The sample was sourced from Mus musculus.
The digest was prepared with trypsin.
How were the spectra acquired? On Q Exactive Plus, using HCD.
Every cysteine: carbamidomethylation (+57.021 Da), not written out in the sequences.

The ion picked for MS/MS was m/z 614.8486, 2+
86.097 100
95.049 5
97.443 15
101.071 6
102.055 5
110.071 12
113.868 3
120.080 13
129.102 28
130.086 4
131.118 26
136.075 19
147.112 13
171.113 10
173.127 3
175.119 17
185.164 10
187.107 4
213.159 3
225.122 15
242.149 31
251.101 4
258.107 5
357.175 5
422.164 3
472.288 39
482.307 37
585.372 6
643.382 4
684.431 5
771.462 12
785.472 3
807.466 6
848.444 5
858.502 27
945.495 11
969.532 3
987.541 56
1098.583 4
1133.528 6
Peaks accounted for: 175.119 y1 +R, 472.288 y4 +PLS, 585.372 y5 +I, 684.431 y6 +V, 771.462 y7 +S, 858.502 y8 +S, 987.541 y9 +E, 242.149 b2 +LQ, 969.532 y9-H2O, 1098.583 y10-NH3, 225.122 b2-NH3, 185.164 int VI-CO, 187.107 int SV, 213.159 int VI, 258.107 int QE, 86.097 immonium L/I, 101.071 immonium Q, 102.055 immonium E
Match: LQESSVIPLSR (secure)
Modified residues: none | Monoisotopic mass: 1227.6823 Da | Explained intensity: 60% | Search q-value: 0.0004 | Species: Mus musculus | Measured neutral mass: 1227.683 Da